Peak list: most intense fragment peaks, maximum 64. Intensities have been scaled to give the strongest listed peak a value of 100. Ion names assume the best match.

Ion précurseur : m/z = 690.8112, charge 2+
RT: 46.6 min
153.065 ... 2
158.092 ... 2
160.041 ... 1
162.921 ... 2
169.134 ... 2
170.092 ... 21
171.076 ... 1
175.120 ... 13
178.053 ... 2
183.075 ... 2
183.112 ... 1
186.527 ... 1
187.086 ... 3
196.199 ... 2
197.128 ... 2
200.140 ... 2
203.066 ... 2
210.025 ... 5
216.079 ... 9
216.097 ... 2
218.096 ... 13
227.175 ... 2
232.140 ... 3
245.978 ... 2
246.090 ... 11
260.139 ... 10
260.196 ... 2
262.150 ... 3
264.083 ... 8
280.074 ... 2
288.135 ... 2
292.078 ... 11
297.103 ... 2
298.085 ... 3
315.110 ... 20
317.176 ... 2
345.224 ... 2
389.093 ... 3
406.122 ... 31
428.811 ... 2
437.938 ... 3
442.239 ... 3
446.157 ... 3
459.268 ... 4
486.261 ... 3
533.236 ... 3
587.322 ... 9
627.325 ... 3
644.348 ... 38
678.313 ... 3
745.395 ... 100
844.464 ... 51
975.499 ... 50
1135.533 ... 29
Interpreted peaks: 175.120 [y1 +R], 232.140 [y2 +G], 345.224 [y3 +L], 459.268 [y4 +N], 587.322 [y6 +GA], 644.348 [y7 +G], 745.395 [y8 +T], 844.464 [y9 +V], 975.499 [y10 +M], 1135.533 [y11 +C[+57.0215]], 246.090 [b2 +NM], 406.122 [b3 +C[+57.0215]], 158.092 [y1-17], 442.239 [y4-17], 627.325 [y7-17], 389.093 [b3-17], 218.096 [a2], 216.097 [int TGG], 264.083 [int MC[+57.0215]-28], 292.078 [int MC[+57.0215]]
Candidate sequences:
1. NMC[+57.0215]MVTGGANLGR	99%
Calculated monoisotopic mass: 1379.6108 Da | Mass error: -2.1 ppm | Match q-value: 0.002 | Measured neutral mass: 1379.608 Da

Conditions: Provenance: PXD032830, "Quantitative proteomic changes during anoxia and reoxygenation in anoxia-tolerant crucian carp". Sample conditions: organism: Carassius carassius. The peptides result from digestion with trypsin. The peptides were measured on Q Exactive.